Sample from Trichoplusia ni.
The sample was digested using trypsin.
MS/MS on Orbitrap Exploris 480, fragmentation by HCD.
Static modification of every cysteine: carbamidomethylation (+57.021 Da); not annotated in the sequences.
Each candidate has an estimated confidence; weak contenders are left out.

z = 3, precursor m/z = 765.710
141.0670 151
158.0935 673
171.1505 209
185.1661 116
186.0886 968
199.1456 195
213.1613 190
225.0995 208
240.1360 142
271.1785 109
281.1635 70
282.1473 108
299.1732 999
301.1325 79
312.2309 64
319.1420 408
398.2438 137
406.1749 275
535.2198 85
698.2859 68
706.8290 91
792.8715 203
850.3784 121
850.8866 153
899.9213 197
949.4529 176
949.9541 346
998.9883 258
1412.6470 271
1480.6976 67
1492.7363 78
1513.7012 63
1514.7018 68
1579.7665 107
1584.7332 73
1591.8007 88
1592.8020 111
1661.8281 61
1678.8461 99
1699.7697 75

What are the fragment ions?
319.1420 [y2], 406.1749 [y3], 535.2198 [y4], 698.2859 [y5], 1412.6470 [y10], 706.8290 [y10 2+], 1513.7012 [y11], 1584.7332 [y12], 792.8715 [y12 2+], 1699.7697 [y13], 850.3784 [y13 2+], 899.9213 [y14 2+], 949.4529 [y15 2+], 998.9883 [y16 2+], 186.0886 [b2], 299.1732 [b3], 398.2438 [b4], 301.1325 [y2-H2O], 281.1635 [b3-H2O], 282.1473 [b3-NH3], 158.0935 [a2], 271.1785 [a3], 171.1505 [internal VV-CO], 185.1661 [internal IV-CO], 199.1456 [internal VV], 213.1613 [internal IV], 225.0995 [internal SH], 312.2309 [internal IVV], 850.8866 [y13 2+ iso1], 949.9541 [y15 2+ iso1], 1514.7018 [y11 iso1]

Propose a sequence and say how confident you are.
{"NAIVVVDATPFRQWYESHY": "very strong"}

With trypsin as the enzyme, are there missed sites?
Uncut after R12; total 1.

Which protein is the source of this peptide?
40S ribosomal protein S8 (LOC113492883, A0A7E5VDR6), residues 99 to 117 (shared; other genes: 1).